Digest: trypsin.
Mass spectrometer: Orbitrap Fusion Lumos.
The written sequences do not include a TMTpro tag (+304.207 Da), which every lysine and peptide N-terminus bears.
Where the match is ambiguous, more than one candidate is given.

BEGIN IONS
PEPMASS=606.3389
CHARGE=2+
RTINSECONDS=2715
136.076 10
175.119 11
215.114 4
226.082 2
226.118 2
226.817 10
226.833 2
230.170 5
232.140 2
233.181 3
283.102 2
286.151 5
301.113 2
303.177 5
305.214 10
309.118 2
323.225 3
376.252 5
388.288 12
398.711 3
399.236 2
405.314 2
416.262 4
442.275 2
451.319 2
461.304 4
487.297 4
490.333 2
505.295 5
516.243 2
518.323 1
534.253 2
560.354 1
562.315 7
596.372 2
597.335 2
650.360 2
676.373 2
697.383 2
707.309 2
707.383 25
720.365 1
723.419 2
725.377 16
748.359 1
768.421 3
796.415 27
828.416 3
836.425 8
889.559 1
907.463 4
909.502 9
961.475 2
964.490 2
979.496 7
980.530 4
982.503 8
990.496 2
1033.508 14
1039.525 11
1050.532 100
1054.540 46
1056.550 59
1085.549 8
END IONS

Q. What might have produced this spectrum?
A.
1. AEGYALAGR: confident

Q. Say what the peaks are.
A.
175.12,y1
232.14,y2
303.18,y3
416.26,y4
487.30,y5
650.36,y6
707.38,y7
836.43,y8
376.25,b1
505.30,b2
562.32,b3
725.38,b4
796.42,b5
909.50,b6
980.53,b7
215.11,y2-NH3
286.15,y3-NH3
399.24,y4-NH3
697.38,a4
768.42,a5
597.34,precursor-H2O²⁺
136.08,imm(Y)
305.21,intact tag

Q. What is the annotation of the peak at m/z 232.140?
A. You are looking at y2 at m/z 232.140, which corresponds to the last 2 residues (GR), charge 1+.

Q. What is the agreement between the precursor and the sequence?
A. The calculated m/z comes out at 606.3388, for an error of +0.1 ppm.

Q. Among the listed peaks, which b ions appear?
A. b1, b2, b3, b4, b5, b6 and b7.

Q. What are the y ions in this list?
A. y1, y2, y3, y4, y5, y6, y7 and y8.